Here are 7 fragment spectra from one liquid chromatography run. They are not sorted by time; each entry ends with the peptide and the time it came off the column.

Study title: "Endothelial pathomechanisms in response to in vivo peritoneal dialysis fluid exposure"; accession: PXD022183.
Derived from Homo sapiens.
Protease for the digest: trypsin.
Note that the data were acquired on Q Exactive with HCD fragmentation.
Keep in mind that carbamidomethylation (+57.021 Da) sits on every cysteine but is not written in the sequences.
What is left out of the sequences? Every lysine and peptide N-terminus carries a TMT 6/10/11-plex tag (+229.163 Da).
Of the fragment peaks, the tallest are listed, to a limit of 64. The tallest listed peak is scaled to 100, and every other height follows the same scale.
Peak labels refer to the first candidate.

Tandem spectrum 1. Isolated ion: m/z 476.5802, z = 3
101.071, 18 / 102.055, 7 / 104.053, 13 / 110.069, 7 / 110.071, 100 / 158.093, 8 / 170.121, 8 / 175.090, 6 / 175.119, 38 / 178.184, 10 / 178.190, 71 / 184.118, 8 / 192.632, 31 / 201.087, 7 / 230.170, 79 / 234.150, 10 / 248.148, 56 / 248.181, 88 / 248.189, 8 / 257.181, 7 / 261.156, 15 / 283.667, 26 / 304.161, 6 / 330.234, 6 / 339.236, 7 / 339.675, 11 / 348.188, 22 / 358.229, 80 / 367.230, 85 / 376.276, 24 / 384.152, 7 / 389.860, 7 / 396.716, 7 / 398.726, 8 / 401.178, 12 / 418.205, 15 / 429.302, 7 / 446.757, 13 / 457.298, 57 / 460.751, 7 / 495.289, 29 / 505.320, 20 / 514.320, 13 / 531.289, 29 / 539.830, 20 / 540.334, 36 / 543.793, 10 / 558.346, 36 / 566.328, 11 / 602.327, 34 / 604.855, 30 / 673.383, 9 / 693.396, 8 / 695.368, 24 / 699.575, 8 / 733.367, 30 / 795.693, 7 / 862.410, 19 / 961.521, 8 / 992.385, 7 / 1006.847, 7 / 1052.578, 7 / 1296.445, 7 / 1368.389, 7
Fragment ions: 175.12 -> y1, 304.16 -> y2, 418.21 -> y3, 531.29 -> y4, 602.33 -> y5, 733.37 -> y6, 862.41 -> y7, 367.23 -> b1, 184.12 -> b1^2, 495.29 -> b2, 248.15 -> b2^2, 566.33 -> b3, 283.67 -> b3^2, 695.37 -> b4, 348.19 -> b4^2, 158.09 -> y1-17, 401.18 -> y3-17, 339.68 -> b4-17^2, 339.24 -> a1, 201.09 -> AE internal, 101.07 -> imm. Q, 102.06 -> imm. E, 104.05 -> imm. M, 110.07 -> imm. H, 230.17 -> cleaved tag
Proposed peptide: HQAEMALNER
Confidence: 0.99
Other possibilities: nothing close
tR = 39.7 min

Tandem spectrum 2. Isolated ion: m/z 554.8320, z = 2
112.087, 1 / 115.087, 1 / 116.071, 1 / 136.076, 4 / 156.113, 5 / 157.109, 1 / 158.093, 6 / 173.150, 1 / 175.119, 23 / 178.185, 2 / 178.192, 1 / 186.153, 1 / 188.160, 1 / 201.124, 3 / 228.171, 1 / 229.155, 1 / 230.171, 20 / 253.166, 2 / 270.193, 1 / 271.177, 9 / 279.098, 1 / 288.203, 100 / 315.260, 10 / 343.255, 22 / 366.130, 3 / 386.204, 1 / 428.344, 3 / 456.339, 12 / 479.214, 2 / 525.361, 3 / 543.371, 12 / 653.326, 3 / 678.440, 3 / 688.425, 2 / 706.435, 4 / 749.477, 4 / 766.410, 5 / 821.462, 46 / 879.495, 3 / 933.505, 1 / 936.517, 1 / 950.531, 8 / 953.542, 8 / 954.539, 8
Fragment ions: 175.12 -> y1, 288.20 -> y2, 653.33 -> y5, 766.41 -> y6, 343.26 -> b1, 456.34 -> b2, 543.37 -> b3, 706.44 -> b4, 821.46 -> b5, 157.11 -> y1-18, 158.09 -> y1-17, 270.19 -> y2-18, 271.18 -> y2-17, 386.20 -> y3-17, 525.36 -> b3-18, 688.43 -> b4-18, 315.26 -> a1, 428.34 -> a2, 678.44 -> a4, 201.12 -> IS internal, 279.10 -> YD internal, 366.13 -> SYD internal, 479.21 -> ISYD internal, 112.09 -> imm. R-17, 136.08 -> imm. Y, 230.17 -> cleaved tag
Proposed peptide: LISYDLR
Confidence: 0.99
Other possibilities: nothing close
tR = 79.1 min

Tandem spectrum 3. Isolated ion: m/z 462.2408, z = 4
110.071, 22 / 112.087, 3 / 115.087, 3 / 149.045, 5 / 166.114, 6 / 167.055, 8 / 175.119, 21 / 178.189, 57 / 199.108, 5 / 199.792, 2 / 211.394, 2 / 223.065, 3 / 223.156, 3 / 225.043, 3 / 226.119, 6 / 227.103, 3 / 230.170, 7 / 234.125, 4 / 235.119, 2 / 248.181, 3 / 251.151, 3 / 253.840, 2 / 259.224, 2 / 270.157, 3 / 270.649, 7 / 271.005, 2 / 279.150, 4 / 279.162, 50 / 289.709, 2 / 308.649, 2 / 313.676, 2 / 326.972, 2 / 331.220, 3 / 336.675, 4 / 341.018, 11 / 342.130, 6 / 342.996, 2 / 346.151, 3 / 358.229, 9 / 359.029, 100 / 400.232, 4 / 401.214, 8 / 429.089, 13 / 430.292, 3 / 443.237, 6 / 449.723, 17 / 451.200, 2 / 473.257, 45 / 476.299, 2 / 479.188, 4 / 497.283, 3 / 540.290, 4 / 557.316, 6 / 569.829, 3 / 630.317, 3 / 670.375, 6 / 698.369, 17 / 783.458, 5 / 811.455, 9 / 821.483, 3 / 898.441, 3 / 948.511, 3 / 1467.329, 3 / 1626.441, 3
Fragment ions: 175.12 -> y1, 331.22 -> y2, 166.11 -> y2^2, 557.32 -> y4, 279.16 -> y4^2, 336.68 -> y5^2, 898.44 -> y7, 449.72 -> y7^2, 358.23 -> b1, 473.26 -> b2, 698.37 -> b4, 811.46 -> b5, 948.51 -> b6, 443.24 -> y3-17, 540.29 -> y4-17, 270.16 -> y4-18^2, 270.65 -> y4-17^2, 630.32 -> y10-17^2, 670.38 -> a4, 783.46 -> a5, 199.11 -> PE-28 internal, 223.16 -> LH-28 internal, 226.12 -> PQ internal, 227.10 -> PE internal, 235.12 -> HP internal, 251.15 -> LH internal, 342.13 -> PED internal, 479.19 -> HPED internal, 110.07 -> imm. H, 112.09 -> imm. R-17, 230.17 -> cleaved tag
Proposed peptide: QDPQLHPEDPERR
Confidence: 0.99
Other possibilities: nothing close
tR = 34.5 min

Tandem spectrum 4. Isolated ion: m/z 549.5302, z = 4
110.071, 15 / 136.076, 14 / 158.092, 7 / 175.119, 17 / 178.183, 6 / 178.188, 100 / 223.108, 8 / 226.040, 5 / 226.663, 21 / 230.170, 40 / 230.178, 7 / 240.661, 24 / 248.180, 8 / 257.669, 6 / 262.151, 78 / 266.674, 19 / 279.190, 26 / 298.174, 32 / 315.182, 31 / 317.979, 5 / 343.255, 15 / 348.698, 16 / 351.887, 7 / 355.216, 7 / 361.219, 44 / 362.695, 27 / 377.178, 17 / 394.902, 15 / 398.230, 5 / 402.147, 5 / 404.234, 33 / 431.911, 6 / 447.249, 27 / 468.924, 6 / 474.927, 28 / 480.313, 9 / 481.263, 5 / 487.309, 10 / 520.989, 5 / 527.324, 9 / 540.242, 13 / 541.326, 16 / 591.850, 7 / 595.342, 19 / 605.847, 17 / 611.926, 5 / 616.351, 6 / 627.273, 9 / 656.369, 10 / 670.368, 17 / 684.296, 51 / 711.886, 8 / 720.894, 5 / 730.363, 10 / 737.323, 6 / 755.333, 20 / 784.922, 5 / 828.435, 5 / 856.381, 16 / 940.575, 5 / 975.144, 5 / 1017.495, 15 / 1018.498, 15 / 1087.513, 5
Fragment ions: 175.12 -> y1, 262.15 -> y2, 377.18 -> y3, 540.24 -> y4, 627.27 -> y5, 684.30 -> y6, 755.33 -> y7, 856.38 -> y8, 343.26 -> b1, 480.31 -> b2, 240.66 -> b2^2, 595.34 -> b3, 298.17 -> b3^2, 362.70 -> b4^2, 541.33 -> b5^2, 361.22 -> b5^3, 605.85 -> b6^2, 404.23 -> b6^3, 670.37 -> b7^2, 447.25 -> b7^3, 720.89 -> b8^2, 784.92 -> b10^2, 828.44 -> b11^2, 158.09 -> y1-17, 737.32 -> y7-18, 711.89 -> b8-18^2, 487.31 -> EK internal, 616.35 -> EKE internal, 110.07 -> imm. H, 136.08 -> imm. Y, 230.17 -> cleaved tag
Proposed peptide: LHDEKEETAGSYDSR
Confidence: 0.99
Other possibilities: nothing close
tR = 40.4 min

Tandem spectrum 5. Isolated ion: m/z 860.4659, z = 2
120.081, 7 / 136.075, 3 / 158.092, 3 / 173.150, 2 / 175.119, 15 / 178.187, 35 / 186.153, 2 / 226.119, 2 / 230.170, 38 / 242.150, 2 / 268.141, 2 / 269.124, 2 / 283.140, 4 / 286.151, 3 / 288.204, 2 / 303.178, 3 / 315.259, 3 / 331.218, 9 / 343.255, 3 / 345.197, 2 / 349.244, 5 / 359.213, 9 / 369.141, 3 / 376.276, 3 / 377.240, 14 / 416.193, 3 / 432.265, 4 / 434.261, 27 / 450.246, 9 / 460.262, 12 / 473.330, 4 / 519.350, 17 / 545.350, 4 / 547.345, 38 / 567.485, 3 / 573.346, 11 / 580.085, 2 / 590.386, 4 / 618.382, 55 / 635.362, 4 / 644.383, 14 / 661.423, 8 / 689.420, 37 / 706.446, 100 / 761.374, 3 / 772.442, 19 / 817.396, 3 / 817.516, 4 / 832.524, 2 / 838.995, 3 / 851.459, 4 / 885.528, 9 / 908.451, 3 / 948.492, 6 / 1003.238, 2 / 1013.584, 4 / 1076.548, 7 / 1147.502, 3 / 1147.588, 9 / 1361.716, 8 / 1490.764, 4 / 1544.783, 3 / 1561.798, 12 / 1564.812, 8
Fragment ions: 175.12 -> y1, 303.18 -> y2, 450.25 -> y3, 948.49 -> y7, 1076.55 -> y8, 1147.59 -> y9, 1361.72 -> y11, 359.21 -> b1, 460.26 -> b2, 573.35 -> b3, 644.38 -> b4, 772.44 -> b5, 885.53 -> b6, 1013.58 -> b7, 158.09 -> y1-17, 286.15 -> y2-17, 817.40 -> y6-18, 331.22 -> a1, 432.27 -> a2, 545.35 -> a3, 851.46 -> parent-18^2, 120.08 -> imm. F, 230.17 -> cleaved tag
Proposed peptide: ETLAQLQQEFQR
Confidence: 0.99
Other possibilities: nothing close
tR = 89.2 min

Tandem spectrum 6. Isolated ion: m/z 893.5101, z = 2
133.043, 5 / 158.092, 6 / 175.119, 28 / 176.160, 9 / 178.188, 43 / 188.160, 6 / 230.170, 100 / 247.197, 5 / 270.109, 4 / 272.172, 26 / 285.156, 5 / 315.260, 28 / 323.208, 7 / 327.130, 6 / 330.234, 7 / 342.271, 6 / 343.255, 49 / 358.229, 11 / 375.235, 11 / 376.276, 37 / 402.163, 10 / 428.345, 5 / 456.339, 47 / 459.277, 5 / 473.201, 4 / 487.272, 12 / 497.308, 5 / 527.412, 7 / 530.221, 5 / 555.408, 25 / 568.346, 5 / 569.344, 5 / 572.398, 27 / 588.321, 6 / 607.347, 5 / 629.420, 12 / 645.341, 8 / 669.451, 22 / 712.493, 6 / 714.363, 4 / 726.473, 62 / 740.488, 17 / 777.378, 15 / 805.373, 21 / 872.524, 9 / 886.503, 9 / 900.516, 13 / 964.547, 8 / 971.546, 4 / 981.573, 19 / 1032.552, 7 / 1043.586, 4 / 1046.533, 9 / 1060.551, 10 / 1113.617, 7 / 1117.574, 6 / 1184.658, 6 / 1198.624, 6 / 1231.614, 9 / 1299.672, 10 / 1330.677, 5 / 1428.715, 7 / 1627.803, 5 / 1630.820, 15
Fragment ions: 376.28 -> y1, 572.40 -> y3, 629.42 -> y4, 726.47 -> y5, 886.50 -> y6, 1046.53 -> y7, 1117.57 -> y8, 1231.61 -> y9, 1330.68 -> y10, 343.26 -> b1, 456.34 -> b2, 555.41 -> b3, 669.45 -> b4, 740.49 -> b5, 900.52 -> b6, 1060.55 -> b7, 315.26 -> a1, 428.35 -> a2, 527.41 -> a3, 712.49 -> a5, 872.52 -> a6, 1032.55 -> a7, 285.16 -> VNA internal, 133.04 -> imm. C(cam), 230.17 -> cleaved tag
Proposed peptide: ILVNACCPGPVK
Confidence: 0.99
Other possibilities: nothing close
tR = 77.8 min

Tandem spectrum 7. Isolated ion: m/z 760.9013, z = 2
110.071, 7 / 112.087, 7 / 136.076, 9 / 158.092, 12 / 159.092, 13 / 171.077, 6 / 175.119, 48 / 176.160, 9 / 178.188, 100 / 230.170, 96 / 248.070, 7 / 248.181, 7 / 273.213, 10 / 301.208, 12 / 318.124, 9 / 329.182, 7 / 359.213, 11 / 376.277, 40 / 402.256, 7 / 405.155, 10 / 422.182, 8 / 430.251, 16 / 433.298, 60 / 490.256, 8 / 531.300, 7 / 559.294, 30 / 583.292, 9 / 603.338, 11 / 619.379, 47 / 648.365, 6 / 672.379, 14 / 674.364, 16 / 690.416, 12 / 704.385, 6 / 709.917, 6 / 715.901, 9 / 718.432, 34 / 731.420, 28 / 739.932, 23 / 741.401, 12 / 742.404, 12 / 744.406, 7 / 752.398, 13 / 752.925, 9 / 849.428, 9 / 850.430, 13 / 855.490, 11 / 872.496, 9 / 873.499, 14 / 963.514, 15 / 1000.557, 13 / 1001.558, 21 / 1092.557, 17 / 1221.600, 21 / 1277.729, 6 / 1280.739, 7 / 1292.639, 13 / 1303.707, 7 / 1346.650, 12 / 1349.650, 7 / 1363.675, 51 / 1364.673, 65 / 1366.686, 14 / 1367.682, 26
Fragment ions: 175.12 -> y1, 422.18 -> y3, 849.43 -> y7, 301.21 -> b1, 430.25 -> b2, 559.29 -> b3, 672.38 -> b4, 872.50 -> b6, 1000.56 -> b7, 158.09 -> y1-17, 318.12 -> y2-17, 405.16 -> y3-17, 741.40 -> b5-18, 273.21 -> a1, 402.26 -> a2, 531.30 -> a3, 329.18 -> SIQ internal, 112.09 -> imm. R-17, 230.17 -> cleaved tag
Proposed peptide: AEELSIQVSCR
Confidence: 0.99
Other possibilities: nothing close
tR = 64.4 min